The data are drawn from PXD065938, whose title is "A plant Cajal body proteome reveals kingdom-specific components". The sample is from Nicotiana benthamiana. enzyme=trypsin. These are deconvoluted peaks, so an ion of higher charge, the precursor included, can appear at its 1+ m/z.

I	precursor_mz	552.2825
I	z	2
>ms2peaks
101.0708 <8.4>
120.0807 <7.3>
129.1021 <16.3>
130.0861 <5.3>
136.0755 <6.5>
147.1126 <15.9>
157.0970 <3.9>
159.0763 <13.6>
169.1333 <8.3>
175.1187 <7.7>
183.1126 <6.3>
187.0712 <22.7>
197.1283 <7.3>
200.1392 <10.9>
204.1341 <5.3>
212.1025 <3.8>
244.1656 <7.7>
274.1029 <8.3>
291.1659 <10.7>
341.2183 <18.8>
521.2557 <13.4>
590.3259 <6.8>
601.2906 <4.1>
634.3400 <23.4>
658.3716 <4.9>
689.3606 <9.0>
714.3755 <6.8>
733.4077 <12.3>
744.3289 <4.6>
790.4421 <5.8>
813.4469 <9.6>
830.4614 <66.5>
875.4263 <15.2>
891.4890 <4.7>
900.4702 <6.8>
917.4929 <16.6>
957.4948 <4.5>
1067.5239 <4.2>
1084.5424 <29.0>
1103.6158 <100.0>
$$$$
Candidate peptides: {"N[Deamidated]ASPVISDATK": "95%"}
Mods: deamidation on N1; Precursor error: -0.2 ppm; Bonds covered: 6 of 10; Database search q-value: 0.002; Neutral mass: 1102.550 Da; Order not shown by the fragments: N1-A2, S7-T10
Explained peaks: {"129.1021": "y1-H2O", "130.0861": "y1-NH3", "147.1126": "y1", "159.0763": "a2", "187.0712": "b2", "274.1029": "b3", "521.2557": "y5", "634.3400": "y6", "733.4077": "y7", "830.4614": "y8", "900.4702": "y9-NH3", "917.4929": "y9"}